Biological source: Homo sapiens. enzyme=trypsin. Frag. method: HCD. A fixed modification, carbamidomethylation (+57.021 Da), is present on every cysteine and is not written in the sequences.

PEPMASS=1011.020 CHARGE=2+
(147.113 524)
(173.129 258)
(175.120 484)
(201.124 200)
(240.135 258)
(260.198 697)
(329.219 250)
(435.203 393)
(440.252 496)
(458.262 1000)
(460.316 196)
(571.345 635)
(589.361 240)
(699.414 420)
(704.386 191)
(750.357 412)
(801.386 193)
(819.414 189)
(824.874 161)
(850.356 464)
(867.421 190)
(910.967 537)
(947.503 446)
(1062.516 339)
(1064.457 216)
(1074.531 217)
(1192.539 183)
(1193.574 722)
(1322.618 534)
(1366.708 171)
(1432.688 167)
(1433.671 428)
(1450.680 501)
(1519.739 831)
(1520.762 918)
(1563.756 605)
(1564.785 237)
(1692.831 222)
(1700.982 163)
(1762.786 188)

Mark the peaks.
147.11 -> y1; 260.20 -> y2; 460.32 -> y4; 589.36 -> y5; 704.39 -> y6; 819.41 -> y7; 947.50 -> y8; 1062.52 -> y9; 1193.57 -> y10; 1322.62 -> y11; 1450.68 -> y12; 1563.76 -> y13; 1692.83 -> y14; 910.97 -> y15++; 201.12 -> b2; 329.22 -> b3; 458.26 -> b4; 571.35 -> b5; 699.41 -> b6; 1074.53 -> b9; 1432.69 -> b12; 824.87 -> b14++; 801.39 -> y7-H2O; 1433.67 -> y12-NH3; 440.25 -> b4-H2O; 173.13 -> a2

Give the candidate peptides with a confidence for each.
#1 SLKELQEMDKDDESLIK (confidence 0.90)